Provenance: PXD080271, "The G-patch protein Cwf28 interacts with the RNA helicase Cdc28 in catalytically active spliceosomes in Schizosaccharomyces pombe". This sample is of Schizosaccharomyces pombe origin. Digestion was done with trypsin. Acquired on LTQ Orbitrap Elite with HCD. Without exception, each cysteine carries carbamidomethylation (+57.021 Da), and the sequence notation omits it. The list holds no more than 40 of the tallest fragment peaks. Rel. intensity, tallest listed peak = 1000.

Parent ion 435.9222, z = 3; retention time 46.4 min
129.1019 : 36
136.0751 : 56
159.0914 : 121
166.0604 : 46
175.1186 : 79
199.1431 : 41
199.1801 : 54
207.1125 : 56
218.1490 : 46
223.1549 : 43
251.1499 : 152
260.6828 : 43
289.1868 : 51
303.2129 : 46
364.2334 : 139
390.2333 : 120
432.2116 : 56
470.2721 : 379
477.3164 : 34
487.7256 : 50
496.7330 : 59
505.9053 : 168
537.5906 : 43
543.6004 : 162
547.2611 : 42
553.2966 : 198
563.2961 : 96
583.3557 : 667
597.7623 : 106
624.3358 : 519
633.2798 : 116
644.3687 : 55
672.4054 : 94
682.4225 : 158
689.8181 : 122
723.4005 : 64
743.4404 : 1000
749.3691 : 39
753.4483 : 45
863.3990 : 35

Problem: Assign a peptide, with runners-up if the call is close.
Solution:
  RVVDLVAYTAAK - firm, 99%

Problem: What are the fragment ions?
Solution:
- y2, 218.1490
- y3, 289.1868
- y4, 390.2333
- y5, 553.2966
- y6, 624.3358
- y7, 723.4005
- b4, 470.2721
- b5, 583.3557
- b6, 682.4225
- y1-H2O, 129.1019
- internal VV, 199.1431
- imm. Y, 136.0751
Probably co-isolated: IIHIASDENWMEKR, 4+, precursor 436.22. Ions: y1 175.1186, y2 303.2129, b3 364.2334, b4 477.3164, y4 563.2961, y5 749.3691